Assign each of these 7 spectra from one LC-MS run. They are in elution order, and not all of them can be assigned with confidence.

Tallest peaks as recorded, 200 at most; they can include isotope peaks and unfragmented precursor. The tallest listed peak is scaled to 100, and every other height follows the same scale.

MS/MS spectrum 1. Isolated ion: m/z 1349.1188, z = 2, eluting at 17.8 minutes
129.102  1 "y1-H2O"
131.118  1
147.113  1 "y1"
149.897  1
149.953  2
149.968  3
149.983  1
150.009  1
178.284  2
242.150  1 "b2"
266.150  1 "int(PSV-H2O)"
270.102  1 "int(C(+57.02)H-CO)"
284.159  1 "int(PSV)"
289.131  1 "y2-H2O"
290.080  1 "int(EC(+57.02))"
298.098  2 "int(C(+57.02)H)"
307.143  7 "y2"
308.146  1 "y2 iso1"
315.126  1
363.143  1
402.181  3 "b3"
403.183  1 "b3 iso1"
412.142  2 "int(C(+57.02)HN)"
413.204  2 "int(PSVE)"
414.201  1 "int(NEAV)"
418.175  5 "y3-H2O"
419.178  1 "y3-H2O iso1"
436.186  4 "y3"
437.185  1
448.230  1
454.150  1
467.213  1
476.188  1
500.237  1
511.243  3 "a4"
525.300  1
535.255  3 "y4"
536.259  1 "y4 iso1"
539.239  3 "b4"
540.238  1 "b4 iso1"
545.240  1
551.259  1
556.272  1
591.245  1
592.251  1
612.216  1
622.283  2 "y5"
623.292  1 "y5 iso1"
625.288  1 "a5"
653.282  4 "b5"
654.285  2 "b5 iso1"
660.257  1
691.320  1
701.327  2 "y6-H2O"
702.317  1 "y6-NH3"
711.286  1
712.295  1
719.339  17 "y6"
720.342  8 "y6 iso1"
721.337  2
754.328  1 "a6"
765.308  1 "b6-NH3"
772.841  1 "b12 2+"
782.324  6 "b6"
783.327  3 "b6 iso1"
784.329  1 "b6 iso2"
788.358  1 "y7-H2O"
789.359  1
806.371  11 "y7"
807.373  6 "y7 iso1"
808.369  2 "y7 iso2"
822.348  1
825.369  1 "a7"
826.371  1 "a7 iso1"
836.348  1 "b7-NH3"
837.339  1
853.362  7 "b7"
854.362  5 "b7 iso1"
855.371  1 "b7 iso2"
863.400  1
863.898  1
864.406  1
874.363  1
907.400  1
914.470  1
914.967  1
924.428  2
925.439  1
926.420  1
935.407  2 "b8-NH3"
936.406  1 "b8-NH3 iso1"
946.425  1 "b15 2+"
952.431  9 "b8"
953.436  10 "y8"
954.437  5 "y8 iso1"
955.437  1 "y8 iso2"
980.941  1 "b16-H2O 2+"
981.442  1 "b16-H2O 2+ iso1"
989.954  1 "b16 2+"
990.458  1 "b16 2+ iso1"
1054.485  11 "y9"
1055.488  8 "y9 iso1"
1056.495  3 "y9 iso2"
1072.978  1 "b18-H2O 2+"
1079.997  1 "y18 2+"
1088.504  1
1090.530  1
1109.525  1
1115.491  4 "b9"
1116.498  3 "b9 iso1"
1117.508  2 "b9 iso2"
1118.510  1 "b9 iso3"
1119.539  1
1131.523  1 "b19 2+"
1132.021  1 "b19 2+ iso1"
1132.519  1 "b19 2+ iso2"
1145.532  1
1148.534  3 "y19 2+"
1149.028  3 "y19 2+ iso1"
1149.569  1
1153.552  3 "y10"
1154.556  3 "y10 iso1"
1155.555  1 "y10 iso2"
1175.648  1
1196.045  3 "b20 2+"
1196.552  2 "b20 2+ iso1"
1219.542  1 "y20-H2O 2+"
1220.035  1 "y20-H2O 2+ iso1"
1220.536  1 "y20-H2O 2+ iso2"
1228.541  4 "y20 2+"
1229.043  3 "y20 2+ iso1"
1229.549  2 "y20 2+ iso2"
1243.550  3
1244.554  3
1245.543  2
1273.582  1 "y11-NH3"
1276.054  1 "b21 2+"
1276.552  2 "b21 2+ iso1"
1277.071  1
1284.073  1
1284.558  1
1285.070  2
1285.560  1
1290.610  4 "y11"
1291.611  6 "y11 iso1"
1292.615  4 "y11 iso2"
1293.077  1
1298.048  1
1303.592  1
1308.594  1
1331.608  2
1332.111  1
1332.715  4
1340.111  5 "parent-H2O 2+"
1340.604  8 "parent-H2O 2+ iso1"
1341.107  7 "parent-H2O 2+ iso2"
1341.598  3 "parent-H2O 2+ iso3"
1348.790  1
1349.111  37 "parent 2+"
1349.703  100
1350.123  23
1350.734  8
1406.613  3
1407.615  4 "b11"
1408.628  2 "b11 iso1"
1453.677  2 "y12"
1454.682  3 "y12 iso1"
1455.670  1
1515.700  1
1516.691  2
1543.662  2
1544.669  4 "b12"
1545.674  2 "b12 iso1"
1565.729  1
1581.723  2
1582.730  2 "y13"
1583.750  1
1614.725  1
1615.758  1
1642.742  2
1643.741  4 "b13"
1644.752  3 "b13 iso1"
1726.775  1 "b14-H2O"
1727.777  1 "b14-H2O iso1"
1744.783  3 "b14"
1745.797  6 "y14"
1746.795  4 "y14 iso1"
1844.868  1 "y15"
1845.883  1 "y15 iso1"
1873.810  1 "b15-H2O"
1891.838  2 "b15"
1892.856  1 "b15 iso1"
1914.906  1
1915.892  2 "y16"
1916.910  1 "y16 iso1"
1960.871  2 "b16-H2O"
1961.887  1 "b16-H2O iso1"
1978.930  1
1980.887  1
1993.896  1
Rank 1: IQC(+57.02)HNEAVYQ(+0.98)YHVTFSPSVEC(+57.02)K
P(correct): 0.90
Backbone bonds with an ion: 20 of 21 | From protein: Piwi-like protein 2 (Piwil2, Q8CDG1) | Species: Mus musculus

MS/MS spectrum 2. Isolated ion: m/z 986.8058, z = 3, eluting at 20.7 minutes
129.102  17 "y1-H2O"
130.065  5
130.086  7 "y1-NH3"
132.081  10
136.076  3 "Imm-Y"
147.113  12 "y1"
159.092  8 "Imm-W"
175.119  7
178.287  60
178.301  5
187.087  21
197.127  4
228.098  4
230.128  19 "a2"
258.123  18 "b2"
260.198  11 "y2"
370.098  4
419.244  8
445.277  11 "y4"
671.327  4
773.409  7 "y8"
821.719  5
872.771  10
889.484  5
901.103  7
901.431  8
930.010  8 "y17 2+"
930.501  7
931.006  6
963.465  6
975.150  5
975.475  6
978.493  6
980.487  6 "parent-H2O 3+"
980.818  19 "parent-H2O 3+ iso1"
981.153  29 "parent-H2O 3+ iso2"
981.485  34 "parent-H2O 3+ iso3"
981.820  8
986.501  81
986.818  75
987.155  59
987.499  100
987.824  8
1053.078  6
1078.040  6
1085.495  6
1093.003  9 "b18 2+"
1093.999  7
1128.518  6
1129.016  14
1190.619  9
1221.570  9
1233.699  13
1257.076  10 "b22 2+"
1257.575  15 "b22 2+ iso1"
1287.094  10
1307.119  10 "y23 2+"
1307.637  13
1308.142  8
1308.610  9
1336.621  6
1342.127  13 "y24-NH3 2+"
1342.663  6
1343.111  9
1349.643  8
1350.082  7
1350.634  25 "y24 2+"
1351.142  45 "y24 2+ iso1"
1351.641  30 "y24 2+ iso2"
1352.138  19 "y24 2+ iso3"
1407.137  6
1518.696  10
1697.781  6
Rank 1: AWSGC(+57.02)NEYMPSRVIVYRDGVGDGQLK isolated at M+1
P(correct): 0.90
Backbone bonds with an ion: 7 of 25 | From protein: Piwi-like protein 1 (Piwil1, Q9JMB7) | Species: Mus musculus

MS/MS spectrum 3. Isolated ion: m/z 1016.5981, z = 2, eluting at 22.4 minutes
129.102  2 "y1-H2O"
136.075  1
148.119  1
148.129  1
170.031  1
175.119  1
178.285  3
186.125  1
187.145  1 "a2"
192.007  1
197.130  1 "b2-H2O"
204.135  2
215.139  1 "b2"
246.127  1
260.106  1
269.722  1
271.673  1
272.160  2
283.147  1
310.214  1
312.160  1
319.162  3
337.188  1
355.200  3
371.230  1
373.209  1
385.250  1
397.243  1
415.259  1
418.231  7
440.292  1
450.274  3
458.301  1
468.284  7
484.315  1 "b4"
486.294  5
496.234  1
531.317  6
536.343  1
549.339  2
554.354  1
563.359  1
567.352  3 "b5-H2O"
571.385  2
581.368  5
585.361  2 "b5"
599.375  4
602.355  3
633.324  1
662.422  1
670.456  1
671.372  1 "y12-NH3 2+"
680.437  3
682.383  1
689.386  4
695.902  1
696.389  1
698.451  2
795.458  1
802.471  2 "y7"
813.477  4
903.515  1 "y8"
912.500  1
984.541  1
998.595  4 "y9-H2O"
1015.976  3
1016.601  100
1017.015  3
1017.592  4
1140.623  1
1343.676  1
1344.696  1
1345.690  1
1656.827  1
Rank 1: ITRITSLTQLTDNLTVLK isolated at M+2
P(correct): 0.50
Close rivals: KPRRIHMMTLGVLNLPR (prob. 0.10)

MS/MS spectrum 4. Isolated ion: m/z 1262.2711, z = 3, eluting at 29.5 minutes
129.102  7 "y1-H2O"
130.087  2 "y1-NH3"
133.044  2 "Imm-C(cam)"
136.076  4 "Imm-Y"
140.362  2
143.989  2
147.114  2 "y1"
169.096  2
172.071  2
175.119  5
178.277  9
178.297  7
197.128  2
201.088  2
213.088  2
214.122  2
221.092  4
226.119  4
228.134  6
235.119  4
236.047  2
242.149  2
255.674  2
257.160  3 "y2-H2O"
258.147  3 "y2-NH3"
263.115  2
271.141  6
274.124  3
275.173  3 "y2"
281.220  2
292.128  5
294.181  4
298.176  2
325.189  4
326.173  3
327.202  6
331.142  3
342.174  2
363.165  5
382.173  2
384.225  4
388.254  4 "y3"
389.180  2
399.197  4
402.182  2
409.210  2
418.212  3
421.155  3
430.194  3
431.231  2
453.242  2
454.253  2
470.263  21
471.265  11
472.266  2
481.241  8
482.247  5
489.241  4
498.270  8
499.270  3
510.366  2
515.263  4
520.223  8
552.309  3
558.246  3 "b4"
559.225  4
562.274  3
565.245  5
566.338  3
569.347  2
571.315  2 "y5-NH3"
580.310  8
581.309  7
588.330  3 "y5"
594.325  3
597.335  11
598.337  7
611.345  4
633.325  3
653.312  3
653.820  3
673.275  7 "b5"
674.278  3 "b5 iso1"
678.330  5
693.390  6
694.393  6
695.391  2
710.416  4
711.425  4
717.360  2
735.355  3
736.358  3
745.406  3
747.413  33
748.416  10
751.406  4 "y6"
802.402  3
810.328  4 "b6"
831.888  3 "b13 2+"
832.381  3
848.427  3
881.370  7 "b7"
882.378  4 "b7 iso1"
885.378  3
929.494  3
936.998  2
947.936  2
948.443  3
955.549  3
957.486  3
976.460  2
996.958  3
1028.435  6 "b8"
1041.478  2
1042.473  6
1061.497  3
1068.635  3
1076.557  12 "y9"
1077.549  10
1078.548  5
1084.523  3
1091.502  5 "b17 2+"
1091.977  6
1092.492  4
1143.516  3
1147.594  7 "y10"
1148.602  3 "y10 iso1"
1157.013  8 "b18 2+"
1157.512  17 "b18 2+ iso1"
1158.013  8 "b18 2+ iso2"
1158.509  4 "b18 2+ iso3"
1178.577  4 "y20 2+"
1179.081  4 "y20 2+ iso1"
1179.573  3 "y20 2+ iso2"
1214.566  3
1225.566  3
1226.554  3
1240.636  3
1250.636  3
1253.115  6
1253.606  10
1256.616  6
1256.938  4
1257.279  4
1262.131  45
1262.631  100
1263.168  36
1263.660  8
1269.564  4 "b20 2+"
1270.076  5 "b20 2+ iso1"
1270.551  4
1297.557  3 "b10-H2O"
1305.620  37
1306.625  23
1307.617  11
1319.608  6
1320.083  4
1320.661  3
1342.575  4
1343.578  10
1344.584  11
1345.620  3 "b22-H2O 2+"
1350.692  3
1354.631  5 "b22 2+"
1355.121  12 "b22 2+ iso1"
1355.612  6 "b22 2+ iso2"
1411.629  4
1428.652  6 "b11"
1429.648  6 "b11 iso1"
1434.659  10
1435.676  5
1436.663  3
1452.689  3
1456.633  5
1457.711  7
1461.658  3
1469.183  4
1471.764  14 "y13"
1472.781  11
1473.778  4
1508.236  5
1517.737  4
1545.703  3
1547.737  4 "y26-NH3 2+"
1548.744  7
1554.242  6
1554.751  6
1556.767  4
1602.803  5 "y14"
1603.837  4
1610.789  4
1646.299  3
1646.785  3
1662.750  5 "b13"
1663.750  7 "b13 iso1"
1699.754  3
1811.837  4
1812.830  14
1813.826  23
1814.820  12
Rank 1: WAYHDHAFWTLPHPYC(+57.02)VMPQVAPDLYAELQK isolated at M+1
P(correct): 0.90
Backbone bonds with an ion: 17 of 30 | From protein: Damage-control phosphatase ARMT1 (Armt1, A6H630) | Species: Mus musculus

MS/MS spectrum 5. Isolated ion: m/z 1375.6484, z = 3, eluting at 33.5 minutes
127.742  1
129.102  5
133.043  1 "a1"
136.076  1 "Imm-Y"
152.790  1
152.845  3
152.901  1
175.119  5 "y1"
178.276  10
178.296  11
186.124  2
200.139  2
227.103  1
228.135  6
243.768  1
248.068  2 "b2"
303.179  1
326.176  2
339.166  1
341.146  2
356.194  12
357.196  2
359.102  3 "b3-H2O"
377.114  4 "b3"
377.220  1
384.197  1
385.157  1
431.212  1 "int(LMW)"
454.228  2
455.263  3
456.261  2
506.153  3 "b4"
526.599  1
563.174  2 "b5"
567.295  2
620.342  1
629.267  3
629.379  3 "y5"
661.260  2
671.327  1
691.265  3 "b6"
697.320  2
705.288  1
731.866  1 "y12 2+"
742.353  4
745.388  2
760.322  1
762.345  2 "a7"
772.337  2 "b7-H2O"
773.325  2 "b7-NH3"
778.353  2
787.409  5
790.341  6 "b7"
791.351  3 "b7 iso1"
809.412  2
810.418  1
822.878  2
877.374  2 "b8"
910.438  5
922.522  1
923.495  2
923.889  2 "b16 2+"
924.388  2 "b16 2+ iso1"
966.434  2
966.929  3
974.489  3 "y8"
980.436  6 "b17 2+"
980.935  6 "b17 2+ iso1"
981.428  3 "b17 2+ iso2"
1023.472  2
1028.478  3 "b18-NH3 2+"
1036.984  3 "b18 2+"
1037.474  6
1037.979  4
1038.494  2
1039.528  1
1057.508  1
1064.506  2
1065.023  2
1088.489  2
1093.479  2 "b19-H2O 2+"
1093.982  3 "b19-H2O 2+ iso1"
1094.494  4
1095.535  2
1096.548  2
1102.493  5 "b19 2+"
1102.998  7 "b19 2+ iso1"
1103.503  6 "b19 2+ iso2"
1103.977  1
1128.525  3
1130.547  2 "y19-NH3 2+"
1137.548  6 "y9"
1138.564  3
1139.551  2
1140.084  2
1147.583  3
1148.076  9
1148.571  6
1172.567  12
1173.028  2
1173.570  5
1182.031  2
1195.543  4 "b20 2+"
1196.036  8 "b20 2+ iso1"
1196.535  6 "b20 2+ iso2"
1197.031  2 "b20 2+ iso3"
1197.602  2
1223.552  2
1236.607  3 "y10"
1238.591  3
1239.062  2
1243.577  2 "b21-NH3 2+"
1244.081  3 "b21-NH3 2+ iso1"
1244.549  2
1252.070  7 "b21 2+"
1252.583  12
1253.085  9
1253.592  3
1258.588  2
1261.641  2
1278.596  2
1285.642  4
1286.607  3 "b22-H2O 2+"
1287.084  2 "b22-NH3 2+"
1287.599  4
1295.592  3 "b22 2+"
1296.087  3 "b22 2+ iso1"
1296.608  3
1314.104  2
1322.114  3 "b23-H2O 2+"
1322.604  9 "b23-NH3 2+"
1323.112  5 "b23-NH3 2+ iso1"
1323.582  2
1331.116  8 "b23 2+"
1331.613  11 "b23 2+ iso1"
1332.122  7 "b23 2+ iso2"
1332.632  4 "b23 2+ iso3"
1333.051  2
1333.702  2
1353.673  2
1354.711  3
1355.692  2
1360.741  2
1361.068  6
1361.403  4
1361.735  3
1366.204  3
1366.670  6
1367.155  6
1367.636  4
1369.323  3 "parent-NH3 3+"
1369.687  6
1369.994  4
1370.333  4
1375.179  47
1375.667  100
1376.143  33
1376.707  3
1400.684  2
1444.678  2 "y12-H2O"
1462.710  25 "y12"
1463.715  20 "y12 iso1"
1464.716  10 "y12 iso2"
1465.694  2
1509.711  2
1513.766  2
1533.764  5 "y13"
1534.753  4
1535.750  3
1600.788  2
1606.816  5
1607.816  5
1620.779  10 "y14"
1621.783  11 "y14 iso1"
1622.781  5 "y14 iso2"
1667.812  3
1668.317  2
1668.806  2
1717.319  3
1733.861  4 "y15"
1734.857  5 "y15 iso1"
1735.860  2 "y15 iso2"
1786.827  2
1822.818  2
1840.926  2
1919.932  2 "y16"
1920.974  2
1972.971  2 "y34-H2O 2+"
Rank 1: C(+57.02)SEEGKVSSEEEKTEHLLMWLSAPEVYANC(+57.02)PMLLR isolated at M+2
P(correct): 0.99
Backbone bonds with an ion: 20 of 34 | From protein: Cullin-9 (Cul9, Q80TT8) | Species: Mus musculus

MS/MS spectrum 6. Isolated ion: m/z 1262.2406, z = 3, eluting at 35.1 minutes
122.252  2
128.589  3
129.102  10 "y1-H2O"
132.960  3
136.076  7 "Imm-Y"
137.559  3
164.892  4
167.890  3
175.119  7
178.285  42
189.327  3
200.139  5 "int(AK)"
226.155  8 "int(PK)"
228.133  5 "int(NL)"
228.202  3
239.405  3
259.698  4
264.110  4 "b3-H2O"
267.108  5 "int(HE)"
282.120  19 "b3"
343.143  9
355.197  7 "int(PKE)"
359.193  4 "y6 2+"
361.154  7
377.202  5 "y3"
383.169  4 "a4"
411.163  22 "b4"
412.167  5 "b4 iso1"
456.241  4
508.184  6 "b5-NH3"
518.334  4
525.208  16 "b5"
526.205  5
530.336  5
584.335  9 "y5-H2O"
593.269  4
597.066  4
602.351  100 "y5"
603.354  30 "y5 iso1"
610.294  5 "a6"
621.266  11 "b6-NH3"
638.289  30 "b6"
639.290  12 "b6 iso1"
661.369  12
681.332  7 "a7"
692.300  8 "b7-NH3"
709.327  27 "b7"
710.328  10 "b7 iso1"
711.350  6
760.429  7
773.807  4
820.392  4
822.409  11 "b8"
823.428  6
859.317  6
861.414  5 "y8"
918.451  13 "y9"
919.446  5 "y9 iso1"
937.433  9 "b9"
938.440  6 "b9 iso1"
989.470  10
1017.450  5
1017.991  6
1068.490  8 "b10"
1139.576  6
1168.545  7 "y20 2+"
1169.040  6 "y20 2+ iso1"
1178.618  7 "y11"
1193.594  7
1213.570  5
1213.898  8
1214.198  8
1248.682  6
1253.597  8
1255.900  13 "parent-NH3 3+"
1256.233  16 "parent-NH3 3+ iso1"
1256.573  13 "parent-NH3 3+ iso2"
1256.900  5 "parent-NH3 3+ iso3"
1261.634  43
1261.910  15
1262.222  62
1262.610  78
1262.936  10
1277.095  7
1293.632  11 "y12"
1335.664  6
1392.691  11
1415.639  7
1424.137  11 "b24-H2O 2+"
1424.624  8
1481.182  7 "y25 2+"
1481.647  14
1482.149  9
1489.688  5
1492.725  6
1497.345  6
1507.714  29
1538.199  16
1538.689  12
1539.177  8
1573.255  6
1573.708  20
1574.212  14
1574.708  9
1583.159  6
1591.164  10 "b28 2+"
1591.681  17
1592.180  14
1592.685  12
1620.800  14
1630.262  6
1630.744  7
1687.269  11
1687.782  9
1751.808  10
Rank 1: SGHENLALDMYTDLC(+57.02)MFEYAKDFLGSGDPKETK isolated at M+2
P(correct): 0.99
Backbone bonds with an ion: 16 of 32 | From protein: Intraflagellar transport protein 122 homolog (Ift122, Q6NWV3) | Species: Mus musculus

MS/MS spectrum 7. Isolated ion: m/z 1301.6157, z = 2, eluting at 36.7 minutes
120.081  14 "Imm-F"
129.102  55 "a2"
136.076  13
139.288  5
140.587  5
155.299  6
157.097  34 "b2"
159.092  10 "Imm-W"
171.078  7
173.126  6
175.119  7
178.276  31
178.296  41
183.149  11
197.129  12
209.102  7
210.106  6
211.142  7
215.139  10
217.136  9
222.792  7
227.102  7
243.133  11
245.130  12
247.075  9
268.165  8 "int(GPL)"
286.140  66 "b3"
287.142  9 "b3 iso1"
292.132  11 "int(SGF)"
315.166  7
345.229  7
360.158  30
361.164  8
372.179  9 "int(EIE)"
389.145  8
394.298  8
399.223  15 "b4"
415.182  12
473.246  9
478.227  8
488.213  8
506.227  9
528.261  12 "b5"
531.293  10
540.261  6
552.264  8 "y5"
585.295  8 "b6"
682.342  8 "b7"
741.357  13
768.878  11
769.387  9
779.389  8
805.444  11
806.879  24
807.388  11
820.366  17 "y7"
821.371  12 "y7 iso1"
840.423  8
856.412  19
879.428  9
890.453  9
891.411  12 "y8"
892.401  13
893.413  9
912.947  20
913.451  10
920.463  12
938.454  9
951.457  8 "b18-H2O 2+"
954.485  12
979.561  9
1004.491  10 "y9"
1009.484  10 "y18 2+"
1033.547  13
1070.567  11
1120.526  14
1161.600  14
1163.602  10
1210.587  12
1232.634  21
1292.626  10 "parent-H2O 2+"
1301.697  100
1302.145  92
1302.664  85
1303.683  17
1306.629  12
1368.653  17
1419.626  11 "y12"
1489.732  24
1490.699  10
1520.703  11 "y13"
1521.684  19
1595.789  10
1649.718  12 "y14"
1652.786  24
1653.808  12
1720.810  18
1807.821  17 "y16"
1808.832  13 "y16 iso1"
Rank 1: GVEIEGPLSAQ(+0.98)TNWDIAHMISGFE
P(correct): 0.70
Close rivals: GVEIEGPLSAQTN(+0.98)WDIAHMISGFE (prob. 0.15); GVEIEGPLSAQTNWDIAHMISGFE isolated at M+1 (prob. 0.10)
From protein: Proteasome subunit beta type-4 (Psmb4, P99026) | Species: Mus musculus

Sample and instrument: Sample organism: Mus musculus. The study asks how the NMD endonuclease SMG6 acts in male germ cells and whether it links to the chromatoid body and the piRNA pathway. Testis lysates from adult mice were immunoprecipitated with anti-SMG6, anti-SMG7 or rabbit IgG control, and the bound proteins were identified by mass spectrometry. Sample conditions: material: chromatoid body from testis; genotype: control (Smg6 floxed, Ngn3-Cre negative); extract: DDX4 immunoprecipitation (chromatoid body isolation). The peptides result from digestion with trypsin. Spectra were recorded on LTQ Orbitrap Elite using HCD fragmentation.